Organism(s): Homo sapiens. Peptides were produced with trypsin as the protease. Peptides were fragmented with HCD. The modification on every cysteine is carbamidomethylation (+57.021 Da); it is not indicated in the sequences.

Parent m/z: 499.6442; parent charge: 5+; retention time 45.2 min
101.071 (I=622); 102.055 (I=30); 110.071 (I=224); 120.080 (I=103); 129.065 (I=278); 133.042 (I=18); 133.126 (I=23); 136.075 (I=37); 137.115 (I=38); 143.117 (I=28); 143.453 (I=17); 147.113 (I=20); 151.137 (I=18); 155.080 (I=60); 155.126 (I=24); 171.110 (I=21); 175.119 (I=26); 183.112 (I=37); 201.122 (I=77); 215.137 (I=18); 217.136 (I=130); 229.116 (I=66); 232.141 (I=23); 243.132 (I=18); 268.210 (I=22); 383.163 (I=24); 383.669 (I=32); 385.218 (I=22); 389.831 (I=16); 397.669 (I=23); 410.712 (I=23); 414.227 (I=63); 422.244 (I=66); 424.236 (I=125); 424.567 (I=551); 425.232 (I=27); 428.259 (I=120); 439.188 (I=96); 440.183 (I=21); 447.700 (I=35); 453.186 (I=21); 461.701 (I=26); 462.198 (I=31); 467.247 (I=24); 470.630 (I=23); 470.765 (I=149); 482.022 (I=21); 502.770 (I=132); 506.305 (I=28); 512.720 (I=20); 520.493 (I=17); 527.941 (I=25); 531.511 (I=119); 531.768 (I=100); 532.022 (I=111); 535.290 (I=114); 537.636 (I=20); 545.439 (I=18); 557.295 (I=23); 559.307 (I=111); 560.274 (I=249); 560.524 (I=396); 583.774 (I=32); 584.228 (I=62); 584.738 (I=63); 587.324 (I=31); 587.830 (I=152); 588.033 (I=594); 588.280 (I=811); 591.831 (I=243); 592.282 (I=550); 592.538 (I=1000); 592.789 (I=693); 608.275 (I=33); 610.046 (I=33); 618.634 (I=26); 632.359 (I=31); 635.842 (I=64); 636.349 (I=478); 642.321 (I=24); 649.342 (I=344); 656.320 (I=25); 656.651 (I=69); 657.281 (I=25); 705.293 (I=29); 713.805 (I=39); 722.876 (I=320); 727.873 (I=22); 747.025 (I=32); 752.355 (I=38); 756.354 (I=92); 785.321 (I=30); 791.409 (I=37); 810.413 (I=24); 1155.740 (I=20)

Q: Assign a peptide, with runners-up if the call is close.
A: GAQDRPQCHFDIEINREPVGR
Estimated probability: 99%

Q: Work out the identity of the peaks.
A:
y1 +R	175.119
y2 +G	232.141
y4 +PV	428.259
y5 +E	557.295
y7++ +NR	414.227
y8++ +I	470.765
y9++ +E	535.290
y10++ +I	591.831
y11++ +D	649.342
y12++ +F	722.876
y13++ +H	791.409
y13+++	527.941
y16+++ +PQC	656.320
b2 +GA	129.065
y7-NH3	810.413
b6-NH3	608.275
a2	101.071
E immonium	102.055
H immonium	110.071
F immonium	120.080
C(cam) immonium	133.042

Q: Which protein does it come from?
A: NK-tumor recognition protein (NKTR, P30414), residues 2 to 22.

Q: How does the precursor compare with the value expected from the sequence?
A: The error is -3.4 ppm, given a calculated m/z of 499.6459.

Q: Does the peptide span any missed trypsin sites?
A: 1, located after R16.